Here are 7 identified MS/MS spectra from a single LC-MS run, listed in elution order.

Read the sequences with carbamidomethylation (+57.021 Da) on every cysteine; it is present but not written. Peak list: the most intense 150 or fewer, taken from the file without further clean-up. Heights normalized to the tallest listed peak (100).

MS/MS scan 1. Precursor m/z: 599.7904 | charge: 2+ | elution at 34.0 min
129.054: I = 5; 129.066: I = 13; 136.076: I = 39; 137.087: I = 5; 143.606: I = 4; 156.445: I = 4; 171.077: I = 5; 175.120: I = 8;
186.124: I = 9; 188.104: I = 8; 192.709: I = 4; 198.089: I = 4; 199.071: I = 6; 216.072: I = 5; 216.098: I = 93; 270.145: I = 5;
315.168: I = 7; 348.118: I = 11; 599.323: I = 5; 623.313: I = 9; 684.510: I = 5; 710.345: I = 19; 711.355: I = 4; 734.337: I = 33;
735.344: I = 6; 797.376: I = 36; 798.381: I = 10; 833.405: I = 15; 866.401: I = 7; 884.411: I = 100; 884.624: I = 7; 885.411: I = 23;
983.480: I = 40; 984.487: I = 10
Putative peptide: TNVSSSGEYVR (confidence 99%)
PTMs: none
Monoisotopic mass: 1197.5626 Da
Share of listed intensity explained: 75%
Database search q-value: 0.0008
Protein's organism: Hypsibius exemplaris
Order taken from the database: T1-N2, G7-V10
Matched peaks: 884.411 y8+, 216.098 b2+, 983.480 y9+, 136.076 imm Y, 797.376 y7+, 885.411 y8+ isotope, 710.345 y6+, 798.381 y7+ isotope, 984.487 y9+ isotope, 623.313 y5+, 188.104 a2+, 175.120 y1+, 866.401 y8-H2O+, 315.168 b3+, 199.071 b2-NH3+, 711.355 y6+ isotope, 198.089 b2-H2O+

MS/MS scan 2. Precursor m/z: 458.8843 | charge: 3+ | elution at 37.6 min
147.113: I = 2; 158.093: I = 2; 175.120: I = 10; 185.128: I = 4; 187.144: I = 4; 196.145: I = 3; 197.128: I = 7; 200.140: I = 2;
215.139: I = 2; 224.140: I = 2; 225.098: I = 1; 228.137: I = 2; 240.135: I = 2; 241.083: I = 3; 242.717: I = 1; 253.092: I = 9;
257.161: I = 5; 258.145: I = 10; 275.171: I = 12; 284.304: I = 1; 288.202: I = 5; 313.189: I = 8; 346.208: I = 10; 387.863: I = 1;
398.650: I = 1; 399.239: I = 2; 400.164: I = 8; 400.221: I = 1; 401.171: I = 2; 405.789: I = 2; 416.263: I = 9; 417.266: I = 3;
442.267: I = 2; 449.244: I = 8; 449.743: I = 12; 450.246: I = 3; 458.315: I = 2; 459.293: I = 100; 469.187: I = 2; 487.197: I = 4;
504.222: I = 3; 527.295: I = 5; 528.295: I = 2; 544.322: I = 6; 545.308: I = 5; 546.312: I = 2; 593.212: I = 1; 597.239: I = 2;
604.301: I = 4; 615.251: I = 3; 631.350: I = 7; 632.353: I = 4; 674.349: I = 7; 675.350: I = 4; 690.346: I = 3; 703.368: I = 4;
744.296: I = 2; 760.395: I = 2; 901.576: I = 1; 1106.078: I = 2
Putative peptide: DHFSQESQQLR (confidence 99%)
PTMs: none
Monoisotopic mass: 1373.6324 Da
Share of listed intensity explained: 26%
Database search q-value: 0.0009
Protein's organism: Hypsibius exemplaris
Order taken from the database: D1-H2
Matched peaks: 175.120 y1+, 416.263 y3+, 253.092 b2+, 400.164 b3+, 631.350 y5+, 544.322 y4+, 288.202 y2+, 527.295 y4-NH3+, 487.197 b4+, 632.353 y5+ isotope, 615.251 b5+, 417.266 y3+ isotope, 597.239 b5-H2O+, 760.395 y6+, 401.171 b3+ isotope, 744.296 b6+, 399.239 y3-NH3+, 469.187 b4-H2O+, 528.295 y4-NH3+ isotope, 158.093 y1-NH3+, 225.098 a2+

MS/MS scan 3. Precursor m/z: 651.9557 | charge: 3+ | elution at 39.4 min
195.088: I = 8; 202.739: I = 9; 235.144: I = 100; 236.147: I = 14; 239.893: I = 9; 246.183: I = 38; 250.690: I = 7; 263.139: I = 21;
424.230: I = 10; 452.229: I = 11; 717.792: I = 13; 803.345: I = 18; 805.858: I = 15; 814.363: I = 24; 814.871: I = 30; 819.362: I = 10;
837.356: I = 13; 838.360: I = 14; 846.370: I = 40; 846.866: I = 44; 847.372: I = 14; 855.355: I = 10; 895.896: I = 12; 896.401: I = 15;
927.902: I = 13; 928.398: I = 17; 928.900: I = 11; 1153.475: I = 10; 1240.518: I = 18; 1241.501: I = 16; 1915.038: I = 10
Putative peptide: VYSGLGHSSNDEEM[+15.9949]ADVK (confidence 90%)
PTMs: oxidation on M14
Monoisotopic mass: 1952.8422 Da
Share of listed intensity explained: 81%
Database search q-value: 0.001
Protein's organism: Hypsibius exemplaris
Order taken from the database: S3-L5, G6-H7, S9-D11, E12-D16, V17-K18
Matched peaks: 235.144 a2+, 846.866 y16++ isotope, 846.370 y16++, 246.183 y2+, 814.871 y16-CH4SO++ isotope, 814.363 y16-CH4SO++, 263.139 b2+, 1240.518 y11+, 928.398 y17++ isotope, 896.401 y17-CH4SO++ isotope, 838.360 y7+ isotope, 847.372 y16++ 2nd isotope, 236.147 a2+ isotope, 837.356 y7+, 927.902 y17++, 717.792 y13++, 895.896 y17-CH4SO++, 928.900 y17++ 2nd isotope, 819.362 y7-H2O+, 1153.475 y10+, 195.088 internal-GH

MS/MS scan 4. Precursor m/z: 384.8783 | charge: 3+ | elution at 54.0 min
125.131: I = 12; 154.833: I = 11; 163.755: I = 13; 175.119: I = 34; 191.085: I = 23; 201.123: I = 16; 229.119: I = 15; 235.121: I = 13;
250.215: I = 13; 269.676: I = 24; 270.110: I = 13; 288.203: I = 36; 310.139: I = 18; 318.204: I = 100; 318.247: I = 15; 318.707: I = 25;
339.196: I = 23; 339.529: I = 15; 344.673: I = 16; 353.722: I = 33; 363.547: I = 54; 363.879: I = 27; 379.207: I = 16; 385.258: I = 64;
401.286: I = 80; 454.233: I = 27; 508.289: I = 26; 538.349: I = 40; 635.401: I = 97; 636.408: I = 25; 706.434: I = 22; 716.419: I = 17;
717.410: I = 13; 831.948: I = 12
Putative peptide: M[+15.9949]ADIAPHLLR (confidence 99%)
PTMs: oxidation on M1
Monoisotopic mass: 1151.6121 Da
Share of listed intensity explained: 73%
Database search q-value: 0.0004
Protein's organism: Hypsibius exemplaris
Order taken from the database: M1-I4
Matched peaks: 318.204 y5++, 635.401 y5+, 401.286 y3+, 363.547 parent-CH4SO+++, 538.349 y4+, 288.203 y2+, 175.119 y1+, 353.722 y6++, 363.879 parent-CH4SO+++ isotope, 454.233 b5-CH4SO+, 636.408 y5+ isotope, 318.707 y5++ isotope, 269.676 y4++, 191.085 a2+, 706.434 y6+, 379.207 parent-NH3+++, 201.123 internal-DI-CO, 229.119 internal-DI, 270.110 b3-CH4SO+, 235.121 internal-PH

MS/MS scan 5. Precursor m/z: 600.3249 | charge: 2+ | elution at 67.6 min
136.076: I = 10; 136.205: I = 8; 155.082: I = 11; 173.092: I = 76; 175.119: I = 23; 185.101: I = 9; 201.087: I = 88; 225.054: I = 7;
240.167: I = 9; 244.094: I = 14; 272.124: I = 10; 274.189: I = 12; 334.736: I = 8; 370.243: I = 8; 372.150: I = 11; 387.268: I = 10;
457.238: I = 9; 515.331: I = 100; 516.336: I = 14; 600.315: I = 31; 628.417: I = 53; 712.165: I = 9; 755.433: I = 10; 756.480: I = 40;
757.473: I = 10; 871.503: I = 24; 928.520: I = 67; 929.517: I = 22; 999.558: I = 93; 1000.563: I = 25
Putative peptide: AEAGDQLGALVR (confidence 99%)
PTMs: none
Monoisotopic mass: 1198.6306 Da
Share of listed intensity explained: 84%
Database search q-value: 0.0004
Order taken from the database: A1-E2, G8-A9
Matched peaks: 515.331 y5+, 999.558 y10+, 201.087 b2+, 173.092 a2+, 928.520 y9+, 628.417 y6+, 756.480 y7+, 1000.563 y10+ isotope, 871.503 y8+, 175.119 y1+, 929.517 y9+ isotope, 516.336 y5+ isotope, 244.094 internal-DQ, 274.189 y2+, 372.150 internal-AGDQ, 387.268 y3+, 272.124 b3+, 370.243 y3-NH3+

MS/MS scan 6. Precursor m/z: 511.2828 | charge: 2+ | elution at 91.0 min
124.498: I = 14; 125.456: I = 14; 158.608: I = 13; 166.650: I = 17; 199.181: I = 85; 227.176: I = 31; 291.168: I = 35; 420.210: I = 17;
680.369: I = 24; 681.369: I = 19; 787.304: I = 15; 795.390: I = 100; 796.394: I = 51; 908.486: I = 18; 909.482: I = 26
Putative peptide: LLDFLESGK (confidence 85%); else LIDFLESGK (confidence 15%)
Mass alone cannot separate the I and L versions.
PTMs: none
Monoisotopic mass: 1020.5492 Da
Share of listed intensity explained: 79%
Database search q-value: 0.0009
Order taken from the database: F4-L5, S7-K9
Matched peaks for the leading candidate: 795.390 y7+, 199.181 a2+, 796.394 y7+ isotope, 291.168 y3+, 227.176 b2+, 680.369 y6+, 681.369 y6+ isotope, 908.486 y8+, 420.210 y4+

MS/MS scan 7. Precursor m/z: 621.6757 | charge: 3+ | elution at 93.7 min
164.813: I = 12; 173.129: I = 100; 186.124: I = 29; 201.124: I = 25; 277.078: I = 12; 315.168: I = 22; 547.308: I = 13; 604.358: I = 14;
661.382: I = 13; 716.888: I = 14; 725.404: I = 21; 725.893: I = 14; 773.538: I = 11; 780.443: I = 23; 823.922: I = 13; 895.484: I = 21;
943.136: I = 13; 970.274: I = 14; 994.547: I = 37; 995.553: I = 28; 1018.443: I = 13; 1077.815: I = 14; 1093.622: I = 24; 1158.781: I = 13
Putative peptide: SLNVENLVVDHIQINR (confidence 90%)
PTMs: none
Monoisotopic mass: 1862.0010 Da
Share of listed intensity explained: 64%
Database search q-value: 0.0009
Protein's organism: Hypsibius exemplaris
Order taken from the database: S1-L2, E5-L7, H11-R16
Matched peaks: 173.129 a2+, 994.547 y8+, 995.553 y8+ isotope, 201.124 b2+, 1093.622 y9+, 780.443 y6+, 315.168 b3+, 725.404 y12++, 895.484 y7+, 716.888 y12-NH3++, 547.308 y9++

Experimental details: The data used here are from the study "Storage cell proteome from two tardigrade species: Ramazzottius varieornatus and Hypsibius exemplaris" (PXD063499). Species listed for the study: Ramazzottius varieornatus and Hypsibius exemplaris. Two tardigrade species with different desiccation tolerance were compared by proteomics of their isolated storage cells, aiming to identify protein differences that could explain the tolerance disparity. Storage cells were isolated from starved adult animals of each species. Storage cells from 100 starved adults per replicate isolated in HBSS, filtered (35 µm), processed with iST kit (lysis, trypsin digestion); nanoLC C18 120 min gradient, Orbitrap Exploris 480 with FAIMS (CV -45/-60), DDA HCD. Conditions of this sample: material: storage cells; treatment: starved 48 h. The proteins had been digested by trypsin. Spectra from Orbitrap Exploris 480, fragmentation method HCD.